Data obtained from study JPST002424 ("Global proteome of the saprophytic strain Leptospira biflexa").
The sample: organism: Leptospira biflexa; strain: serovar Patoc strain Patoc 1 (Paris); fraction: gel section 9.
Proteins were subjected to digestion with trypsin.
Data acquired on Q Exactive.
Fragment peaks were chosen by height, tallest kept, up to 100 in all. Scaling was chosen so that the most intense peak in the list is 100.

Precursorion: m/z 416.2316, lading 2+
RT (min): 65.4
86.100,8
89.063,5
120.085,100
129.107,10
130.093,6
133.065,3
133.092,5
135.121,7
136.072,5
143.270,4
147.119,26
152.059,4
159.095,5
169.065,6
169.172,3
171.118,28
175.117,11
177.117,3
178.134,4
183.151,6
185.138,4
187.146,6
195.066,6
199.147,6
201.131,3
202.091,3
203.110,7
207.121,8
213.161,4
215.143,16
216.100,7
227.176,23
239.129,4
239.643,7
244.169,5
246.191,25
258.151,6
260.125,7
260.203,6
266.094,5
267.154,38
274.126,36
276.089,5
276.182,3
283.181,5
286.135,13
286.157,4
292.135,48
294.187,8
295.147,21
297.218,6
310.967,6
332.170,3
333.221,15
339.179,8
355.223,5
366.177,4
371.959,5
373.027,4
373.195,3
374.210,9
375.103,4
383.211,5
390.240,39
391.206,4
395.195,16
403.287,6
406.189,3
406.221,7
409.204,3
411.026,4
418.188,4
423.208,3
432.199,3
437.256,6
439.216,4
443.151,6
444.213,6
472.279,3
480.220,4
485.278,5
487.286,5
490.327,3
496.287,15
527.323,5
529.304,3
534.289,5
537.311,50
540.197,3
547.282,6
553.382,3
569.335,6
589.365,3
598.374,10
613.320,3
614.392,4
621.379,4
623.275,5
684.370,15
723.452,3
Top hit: FFFGSVK [99%]
Modified residues: none; Molecular formula: C43H58N8O9; Share of listed intensity explained: 46%; Bond coverage: 6 of 6; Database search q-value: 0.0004; Precursor neutral mass: 830.449 Da; Order not shown by the fragments: none
Ions assigned:
  120.085 a1
  129.107 y1-18
  130.093 y1-17
  147.119 y1
  246.191 y2
  267.154 a2
  274.126 internal FGS-18
  292.135 internal FGS
  295.147 b2
  333.221 y3
  390.240 y4
  391.206 internal FGSV
  537.311 y5
  684.370 y6